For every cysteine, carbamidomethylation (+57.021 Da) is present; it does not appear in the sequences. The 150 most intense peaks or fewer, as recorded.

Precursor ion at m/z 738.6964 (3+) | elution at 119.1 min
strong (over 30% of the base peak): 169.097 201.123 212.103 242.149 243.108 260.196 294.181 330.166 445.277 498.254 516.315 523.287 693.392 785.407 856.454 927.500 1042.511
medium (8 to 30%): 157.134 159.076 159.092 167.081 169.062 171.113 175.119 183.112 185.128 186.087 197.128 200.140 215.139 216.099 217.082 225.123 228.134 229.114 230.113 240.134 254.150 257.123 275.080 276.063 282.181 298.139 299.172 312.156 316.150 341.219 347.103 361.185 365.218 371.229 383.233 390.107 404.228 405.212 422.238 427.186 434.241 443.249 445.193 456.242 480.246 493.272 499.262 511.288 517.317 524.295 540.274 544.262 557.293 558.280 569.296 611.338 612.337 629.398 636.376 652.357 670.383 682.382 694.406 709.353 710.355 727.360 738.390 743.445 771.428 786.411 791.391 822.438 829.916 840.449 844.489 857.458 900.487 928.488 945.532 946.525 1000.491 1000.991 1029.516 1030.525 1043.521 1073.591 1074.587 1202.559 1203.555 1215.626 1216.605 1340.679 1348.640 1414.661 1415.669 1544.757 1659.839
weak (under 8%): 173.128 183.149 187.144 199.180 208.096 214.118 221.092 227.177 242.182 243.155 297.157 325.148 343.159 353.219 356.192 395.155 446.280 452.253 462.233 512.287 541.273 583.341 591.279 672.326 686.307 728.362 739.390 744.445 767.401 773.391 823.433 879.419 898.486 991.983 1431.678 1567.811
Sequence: LQVDTLDLNCDAYGITQFK, high
Mods: only the fixed ones; Chemical formula: C97H152N24O33S; Precursor mass error: -0.0 ppm; Matched intensity: 35%; From protein: 3-isopropylmalate dehydratase large subunit (leuC, Q1LKH4); Protein's organism: Cupriavidus metallidurans; Order not shown by the fragments: L1-Q2, F18-K19
What each peak is: b2-NH3 = 225.12, b2 = 242.15, b2 13C = 243.16, y2 = 294.18, internal VDT-H2O = 298.14, internal DTL-H2O = 312.16, internal VDT = 316.15, internal DTL = 330.17, b3 = 341.22, internal QVD = 343.16, internal CDA = 347.10, internal NCD = 390.11, y3-H2O = 404.23, y3-NH3 = 405.21, y3 = 422.24, internal TLDL = 443.25, internal DTLD = 445.19, b4 = 456.24, y4 = 523.29, y4 13C = 524.30, b5-NH3 = 540.27, b5-NH3 13C = 541.27, b5 = 557.29, y5 = 636.38, b6-H2O = 652.36, b6 = 670.38, y6 = 693.39, b7-H2O = 767.40, b7 = 785.41, b7 13C = 786.41, y7 = 856.45, y7 13C = 857.46, b8 = 898.49, y8 = 927.50, y9 = 1042.51, y9 13C = 1043.52, y10 = 1202.56, y10 13C = 1203.56

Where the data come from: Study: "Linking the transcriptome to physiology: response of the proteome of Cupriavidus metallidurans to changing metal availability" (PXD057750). The material is from Cupriavidus metallidurans CH34. Experimental condition: medium: Tris-buffered mineral salt medium with sodium gluconate. Proteins were subjected to digestion with trypsin. Acquisition: HCD on Orbitrap Exploris 480.